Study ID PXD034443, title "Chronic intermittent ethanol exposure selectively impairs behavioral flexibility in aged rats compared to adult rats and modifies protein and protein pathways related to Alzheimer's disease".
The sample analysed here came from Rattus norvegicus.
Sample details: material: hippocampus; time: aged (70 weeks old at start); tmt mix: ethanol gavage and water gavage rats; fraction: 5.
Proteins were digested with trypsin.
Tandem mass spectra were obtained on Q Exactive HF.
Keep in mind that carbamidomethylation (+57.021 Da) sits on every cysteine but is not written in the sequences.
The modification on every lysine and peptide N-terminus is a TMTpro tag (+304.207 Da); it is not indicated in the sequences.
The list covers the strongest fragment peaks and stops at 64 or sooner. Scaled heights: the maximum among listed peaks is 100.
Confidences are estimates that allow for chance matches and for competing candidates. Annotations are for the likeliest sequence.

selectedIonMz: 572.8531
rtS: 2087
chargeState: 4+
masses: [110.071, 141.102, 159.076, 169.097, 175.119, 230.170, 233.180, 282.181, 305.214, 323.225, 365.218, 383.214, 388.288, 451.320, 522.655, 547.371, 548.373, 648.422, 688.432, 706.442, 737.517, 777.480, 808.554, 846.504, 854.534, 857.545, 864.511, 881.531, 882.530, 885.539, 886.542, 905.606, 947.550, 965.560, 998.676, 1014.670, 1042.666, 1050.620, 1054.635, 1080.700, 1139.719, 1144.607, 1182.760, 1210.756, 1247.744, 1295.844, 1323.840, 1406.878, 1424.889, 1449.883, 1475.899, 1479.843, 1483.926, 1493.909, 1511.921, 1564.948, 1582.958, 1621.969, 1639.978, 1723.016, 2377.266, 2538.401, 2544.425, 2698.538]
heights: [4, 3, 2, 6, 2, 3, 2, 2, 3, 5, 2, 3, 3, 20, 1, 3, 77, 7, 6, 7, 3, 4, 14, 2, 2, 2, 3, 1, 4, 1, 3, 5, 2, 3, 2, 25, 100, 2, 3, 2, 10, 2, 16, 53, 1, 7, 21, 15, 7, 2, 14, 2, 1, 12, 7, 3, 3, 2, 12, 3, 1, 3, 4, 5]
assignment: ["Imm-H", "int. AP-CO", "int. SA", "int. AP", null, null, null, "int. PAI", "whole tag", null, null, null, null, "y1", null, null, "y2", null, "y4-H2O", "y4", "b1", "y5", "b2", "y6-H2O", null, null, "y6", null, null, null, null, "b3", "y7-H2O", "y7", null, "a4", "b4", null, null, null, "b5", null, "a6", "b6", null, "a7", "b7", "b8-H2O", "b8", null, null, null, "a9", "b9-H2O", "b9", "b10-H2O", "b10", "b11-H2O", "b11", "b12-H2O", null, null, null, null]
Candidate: KAPHPAITSAGTPK
Match confidence: secure, 99%
Mods: only the fixed ones | Calculated monoisotopic mass: 2287.3834 Da | Precursor error: -0.0 ppm | Intensity explained: 84% | Backbone bonds with an ion: 13 of 13 | Protein match: Cyclin-dependent kinase 5 activator 1 (Cdk5r1, P61810) | Position in protein: 127-140 | Taxon: Rattus norvegicus